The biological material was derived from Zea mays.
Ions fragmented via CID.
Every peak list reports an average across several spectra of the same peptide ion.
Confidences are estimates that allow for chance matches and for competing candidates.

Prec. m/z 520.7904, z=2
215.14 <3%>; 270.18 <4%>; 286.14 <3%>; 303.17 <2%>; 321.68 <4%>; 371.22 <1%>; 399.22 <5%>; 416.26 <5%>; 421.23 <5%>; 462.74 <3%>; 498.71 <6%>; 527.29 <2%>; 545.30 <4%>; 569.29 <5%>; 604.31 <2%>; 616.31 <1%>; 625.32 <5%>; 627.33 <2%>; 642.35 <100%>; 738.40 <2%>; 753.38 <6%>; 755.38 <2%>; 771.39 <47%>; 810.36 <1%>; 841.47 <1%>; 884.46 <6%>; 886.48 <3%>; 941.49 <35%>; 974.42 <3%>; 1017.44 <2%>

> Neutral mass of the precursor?
In daltons, 1039.566, from (m/z − 1.00728) × 2.

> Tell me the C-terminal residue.
It is arginine (R).

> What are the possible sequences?
VGIEPEIQR
Chance of being right: 0.99
Could also be: none

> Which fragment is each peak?
270.18 (b3), 303.17 (y2), 321.68 (y5++), 371.22 (a4), 399.22 (b4), 416.26 (y3), 462.74 (y8-NH3++), 527.29 (y4-H2O), 545.30 (y4), 625.32 (b6), 642.35 (y5), 738.40 (b7), 753.38 (y6-H2O), 771.39 (y6), 884.46 (y7), 941.49 (y8)

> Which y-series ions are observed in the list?
y2, y3, y4, y5, y6, y7 and y8.

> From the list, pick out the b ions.
b3, b4, b6 and b7.

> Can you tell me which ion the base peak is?
The ion at m/z 642.35 is y5, corresponding to the last 5 residues (PEIQR), charge 1+.